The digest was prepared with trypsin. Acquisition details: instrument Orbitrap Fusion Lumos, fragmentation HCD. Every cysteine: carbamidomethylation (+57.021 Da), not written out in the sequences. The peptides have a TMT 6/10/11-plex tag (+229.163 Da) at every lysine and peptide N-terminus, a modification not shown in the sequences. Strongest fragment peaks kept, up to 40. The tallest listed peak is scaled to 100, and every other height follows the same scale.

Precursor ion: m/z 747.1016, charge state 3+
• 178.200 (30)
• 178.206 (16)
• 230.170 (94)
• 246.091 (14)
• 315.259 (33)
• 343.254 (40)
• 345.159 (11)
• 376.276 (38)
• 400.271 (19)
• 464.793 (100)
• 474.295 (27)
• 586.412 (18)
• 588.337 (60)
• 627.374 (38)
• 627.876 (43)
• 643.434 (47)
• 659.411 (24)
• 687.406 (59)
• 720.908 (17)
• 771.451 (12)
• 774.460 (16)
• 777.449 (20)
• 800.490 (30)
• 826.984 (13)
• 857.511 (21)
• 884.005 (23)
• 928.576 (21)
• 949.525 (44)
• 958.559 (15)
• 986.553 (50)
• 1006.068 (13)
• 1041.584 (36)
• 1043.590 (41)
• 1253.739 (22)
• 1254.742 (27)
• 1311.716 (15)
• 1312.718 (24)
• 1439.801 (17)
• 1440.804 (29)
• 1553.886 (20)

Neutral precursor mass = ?
2238.283 Da, calculated as (m/z − 1.00728) × 3.

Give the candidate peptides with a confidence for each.
IMNVIGEPIDERGPIK
Chance of being right: 0.99

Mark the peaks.
464.79 is y6²⁺ | 230.17 is whole tag | 588.34 is b3 | 687.41 is b4 | 986.55 is b7 | 643.43 is y4 | 627.88 is y9²⁺ iso1 | 343.25 is b1 | 376.28 is y1 | 627.37 is y9²⁺ | 315.26 is a1 | 800.49 is b5 | 1440.80 is y11 iso1 | 474.30 is b2 | 1254.74 is y9 iso1 | 659.41 is a4 | 1253.74 is y9 | 857.51 is b6 | 928.58 is y6 | 400.27 is y5²⁺ | 586.41 is y3 | 1439.80 is y11 | 958.56 is a7 | 1311.72 is b10 | 246.09 is int MN | 345.16 is int MNV

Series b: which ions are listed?
b1, b2, b3, b4, b5, b6, b7 and b10.

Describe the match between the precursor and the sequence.
Expected m/z 747.1010; deviation +0.8 ppm.

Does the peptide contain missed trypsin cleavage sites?
1 missed: after R12.